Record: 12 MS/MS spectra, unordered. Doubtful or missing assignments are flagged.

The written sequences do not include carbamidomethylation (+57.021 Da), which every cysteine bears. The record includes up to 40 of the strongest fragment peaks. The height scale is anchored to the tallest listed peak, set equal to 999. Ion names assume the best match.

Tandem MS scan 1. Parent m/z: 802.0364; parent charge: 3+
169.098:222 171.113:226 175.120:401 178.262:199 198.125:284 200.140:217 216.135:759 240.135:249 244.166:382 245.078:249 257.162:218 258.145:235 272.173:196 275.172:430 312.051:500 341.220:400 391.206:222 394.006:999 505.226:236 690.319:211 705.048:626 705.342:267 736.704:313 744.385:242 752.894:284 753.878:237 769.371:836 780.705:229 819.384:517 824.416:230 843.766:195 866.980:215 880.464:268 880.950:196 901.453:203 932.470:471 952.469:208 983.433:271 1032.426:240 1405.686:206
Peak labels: no assignments
First choice: no reliable match

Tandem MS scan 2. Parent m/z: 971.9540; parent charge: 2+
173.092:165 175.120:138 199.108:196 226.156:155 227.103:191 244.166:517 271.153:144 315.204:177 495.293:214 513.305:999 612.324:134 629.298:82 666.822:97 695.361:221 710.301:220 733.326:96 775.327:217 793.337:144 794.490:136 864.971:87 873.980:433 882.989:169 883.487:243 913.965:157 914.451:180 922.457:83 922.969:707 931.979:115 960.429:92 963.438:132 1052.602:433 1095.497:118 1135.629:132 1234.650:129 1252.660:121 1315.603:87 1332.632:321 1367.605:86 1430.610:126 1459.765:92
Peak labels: no assignments
First choice: not identified

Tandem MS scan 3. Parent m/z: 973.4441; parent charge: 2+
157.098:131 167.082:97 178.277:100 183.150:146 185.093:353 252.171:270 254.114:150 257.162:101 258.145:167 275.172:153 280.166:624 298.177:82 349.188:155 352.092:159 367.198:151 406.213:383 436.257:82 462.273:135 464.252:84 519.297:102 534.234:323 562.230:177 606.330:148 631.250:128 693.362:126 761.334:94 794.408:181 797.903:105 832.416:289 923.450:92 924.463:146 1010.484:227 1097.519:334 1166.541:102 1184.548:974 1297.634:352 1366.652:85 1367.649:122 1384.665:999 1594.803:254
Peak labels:
y2 275.172
y3 406.213
y4 519.297
y5 606.330
y6 693.362
y7 794.408
y8 923.450
y9 1010.484
y10 1097.519
y11 1184.548
y12 1297.634
y13 1384.665
y15 1594.803
y15++ 797.903
b2 185.093
b3 352.092
b5 562.230
y2-H2O 257.162
y2-NH3 258.145
y11-H2O 1166.541
y13-H2O 1366.652
y13-NH3 1367.649
y16-H3PO4++ 832.416
b2-H2O 167.082
b3-H3PO4 254.114
b5-H3PO4 464.252
b6-H2O 631.250
a2 157.098
a5 534.234
p-H3PO4++ 924.463
internal PIS-H2O 280.166
internal PIS 298.177
First choice: SPS[+79.9663]PISISSSETSSIMQK
Match confidence: 98%

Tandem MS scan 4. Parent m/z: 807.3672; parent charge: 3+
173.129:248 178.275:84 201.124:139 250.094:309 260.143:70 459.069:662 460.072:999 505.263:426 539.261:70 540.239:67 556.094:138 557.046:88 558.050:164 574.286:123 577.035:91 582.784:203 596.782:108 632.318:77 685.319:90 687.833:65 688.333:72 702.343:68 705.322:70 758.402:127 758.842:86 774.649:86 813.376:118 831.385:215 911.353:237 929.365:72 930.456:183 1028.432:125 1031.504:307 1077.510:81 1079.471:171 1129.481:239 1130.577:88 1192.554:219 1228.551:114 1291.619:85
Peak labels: no assignments
First choice: unknown

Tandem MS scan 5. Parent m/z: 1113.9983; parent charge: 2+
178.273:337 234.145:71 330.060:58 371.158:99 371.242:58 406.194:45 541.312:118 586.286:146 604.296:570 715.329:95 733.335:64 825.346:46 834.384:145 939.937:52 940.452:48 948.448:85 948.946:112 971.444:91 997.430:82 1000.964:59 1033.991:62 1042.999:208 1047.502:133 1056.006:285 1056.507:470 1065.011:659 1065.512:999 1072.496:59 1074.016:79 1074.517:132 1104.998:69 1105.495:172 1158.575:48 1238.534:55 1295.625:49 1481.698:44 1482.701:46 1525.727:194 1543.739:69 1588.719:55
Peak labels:
y2 234.145
y4 406.194
y6 604.296
y7 733.335
y8 834.384
y9 971.444
y10 1072.496
y15 1588.719
b3 371.242
b7 825.346
b18++ 997.430
y6-H2O 586.286
y7-H2O 715.329
b5-H3PO4 541.312
b11-H3PO4 1158.575
b11-H2O 1238.534
b12-H3PO4 1295.625
b14-H3PO4 1525.727
b18-H3PO4++ 948.448
p-H3PO4++ 1065.011
p-H2O++ 1104.998
p-NH3++ 1105.495
internal PTGD 371.158
b18-H3PO4++ isotope 948.946
p-H3PO4++ isotope 1065.512
First choice: LTRTS[+79.9663]GETTQTHTEPTGDSK
Match confidence: 70%
Other candidates: LTRT[+79.9663]SGETTQTHTEPTGDSK (20%); LT[+79.9663]RTSGETTQTHTEPTGDSK (5%)
The site of the modification is ambiguous.

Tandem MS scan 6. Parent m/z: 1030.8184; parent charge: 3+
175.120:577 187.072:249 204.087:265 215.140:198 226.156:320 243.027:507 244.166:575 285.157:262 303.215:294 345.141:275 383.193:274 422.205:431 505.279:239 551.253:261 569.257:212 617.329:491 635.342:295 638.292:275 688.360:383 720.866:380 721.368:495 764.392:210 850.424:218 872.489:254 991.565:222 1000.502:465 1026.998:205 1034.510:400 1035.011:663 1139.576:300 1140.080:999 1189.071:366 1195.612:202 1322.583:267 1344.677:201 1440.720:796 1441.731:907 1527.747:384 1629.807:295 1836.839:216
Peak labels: no assignments
First choice: no reliable match

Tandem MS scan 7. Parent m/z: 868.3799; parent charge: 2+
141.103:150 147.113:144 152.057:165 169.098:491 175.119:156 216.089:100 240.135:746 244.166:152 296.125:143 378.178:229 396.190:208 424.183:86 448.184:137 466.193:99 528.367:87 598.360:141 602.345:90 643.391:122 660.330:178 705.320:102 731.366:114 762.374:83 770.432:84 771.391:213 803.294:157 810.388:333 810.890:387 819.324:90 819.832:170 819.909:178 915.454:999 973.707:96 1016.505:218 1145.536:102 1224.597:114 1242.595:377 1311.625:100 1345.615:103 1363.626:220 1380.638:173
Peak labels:
y1 147.113
y6 660.330
y7 731.366
y9 915.454
y10 1016.505
y11 1145.536
y12 1242.595
b2 169.098
b3 240.135
y12-H2O 1224.597
y13-H3PO4 1311.625
b5-H3PO4 396.190
b8-H2O 803.294
a2 141.103
First choice: PAASS[+79.9663]PETPSAGQQEAK
Match confidence: 85%
Other candidates: PAAS[+79.9663]SPETPSAGQQEAK (10%)
The site of the modification is ambiguous.

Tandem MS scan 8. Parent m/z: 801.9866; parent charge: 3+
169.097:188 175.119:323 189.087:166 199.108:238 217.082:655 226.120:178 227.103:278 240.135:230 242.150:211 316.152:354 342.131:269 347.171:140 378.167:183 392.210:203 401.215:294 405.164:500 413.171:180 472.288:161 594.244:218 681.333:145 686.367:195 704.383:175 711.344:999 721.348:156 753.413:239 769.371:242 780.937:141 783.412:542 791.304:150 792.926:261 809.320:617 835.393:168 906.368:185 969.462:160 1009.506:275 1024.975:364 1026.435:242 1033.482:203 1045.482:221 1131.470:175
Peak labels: no assignments
First choice: unassigned

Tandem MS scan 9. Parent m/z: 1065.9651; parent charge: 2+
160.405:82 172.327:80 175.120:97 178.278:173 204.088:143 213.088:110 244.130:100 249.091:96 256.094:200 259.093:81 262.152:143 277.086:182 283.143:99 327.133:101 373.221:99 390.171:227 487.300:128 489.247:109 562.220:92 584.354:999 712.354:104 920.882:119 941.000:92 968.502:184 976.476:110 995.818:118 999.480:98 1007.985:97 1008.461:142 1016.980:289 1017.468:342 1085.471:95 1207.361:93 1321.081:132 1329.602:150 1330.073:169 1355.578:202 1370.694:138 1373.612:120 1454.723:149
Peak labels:
y1 175.120
y2 262.152
y4 487.300
y5 584.354
y12 1355.578
b2 277.086
b3 390.171
b5 562.220
y3-NH3 373.221
y13-H3PO4 1370.694
b2-CH4SO 213.088
b7-CH4SO 712.354
b10-H2O 1017.468
a2 249.091
p-H3PO4++ 1016.980
internal EE 259.093
First choice: M[+15.9949]EIGDTLSTAEESS[+79.9663]PPKSR
Match confidence: 80%
Other candidates: M[+15.9949]EIGDTLSTAEES[+79.9663]SPPKSR (5%); M[+15.9949]EIGDTLS[+79.9663]TAEESSPPKSR (5%)
The site of the modification is ambiguous.

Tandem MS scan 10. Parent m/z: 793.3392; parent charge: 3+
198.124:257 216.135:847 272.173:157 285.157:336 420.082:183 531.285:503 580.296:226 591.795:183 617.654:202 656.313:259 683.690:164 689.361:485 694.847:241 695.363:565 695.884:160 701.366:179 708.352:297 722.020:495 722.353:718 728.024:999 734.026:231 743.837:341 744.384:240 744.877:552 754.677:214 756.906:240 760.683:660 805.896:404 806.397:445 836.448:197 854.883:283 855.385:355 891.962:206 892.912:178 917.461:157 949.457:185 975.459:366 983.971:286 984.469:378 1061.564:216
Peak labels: no assignments
First choice: no peptide assigned

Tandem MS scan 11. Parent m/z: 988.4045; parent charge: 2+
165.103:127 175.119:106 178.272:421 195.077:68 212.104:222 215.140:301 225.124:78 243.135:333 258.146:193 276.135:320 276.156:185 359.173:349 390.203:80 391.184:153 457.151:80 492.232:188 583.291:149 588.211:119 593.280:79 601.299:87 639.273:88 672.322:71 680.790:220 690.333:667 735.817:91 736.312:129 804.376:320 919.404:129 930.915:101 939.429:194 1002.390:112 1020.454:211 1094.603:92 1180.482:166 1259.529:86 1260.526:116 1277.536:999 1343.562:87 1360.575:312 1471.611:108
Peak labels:
y2 276.156
y3 391.184
y4 492.232
y5 593.280
y6 690.333
y7 804.376
y8 919.404
y9 1020.454
y10 1180.482
y11 1277.536
y11++ 639.273
b2 243.135
b3 390.203
y2-H2O 258.146
y6-H2O 672.322
y11-H2O 1259.529
y12-H3PO4 1360.575
y12-H3PO4++ 680.790
b2-H2O 225.124
b5-H3PO4 601.299
a2 215.140
internal NP 212.104
internal FQ 276.135
internal FQT[+79.9663] 457.151
internal PCTDN 588.211
y11-H2O isotope 1260.526
First choice: ELFQT[+79.9663]PCTDNPTTDEK
Match confidence: 99%

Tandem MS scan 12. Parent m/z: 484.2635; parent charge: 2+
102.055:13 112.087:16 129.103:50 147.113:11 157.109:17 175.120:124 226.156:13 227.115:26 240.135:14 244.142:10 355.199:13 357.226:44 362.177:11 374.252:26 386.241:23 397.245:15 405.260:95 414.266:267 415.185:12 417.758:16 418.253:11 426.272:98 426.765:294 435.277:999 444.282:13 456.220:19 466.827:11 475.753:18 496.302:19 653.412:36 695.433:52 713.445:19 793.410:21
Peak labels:
y1 175.120
b3 357.226
b6 793.410
y1-H2O 157.109
y2-H3PO4 244.142
y6-H3PO4 713.445
b4-NH3 496.302
b6-H3PO4 695.433
p-H3PO4++ 435.277
p-NH3++ 475.753
R-NH3 immonium 112.087
First choice: RVTRLS[+79.9663]R
Match confidence: 98%

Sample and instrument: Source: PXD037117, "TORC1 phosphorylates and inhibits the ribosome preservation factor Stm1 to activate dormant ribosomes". Organisms in this study: Saccharomyces cerevisiae and Homo sapiens. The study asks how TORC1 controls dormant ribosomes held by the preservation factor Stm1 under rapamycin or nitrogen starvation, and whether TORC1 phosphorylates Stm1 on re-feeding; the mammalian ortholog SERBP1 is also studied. The peptides were measured on Orbitrap Fusion Lumos.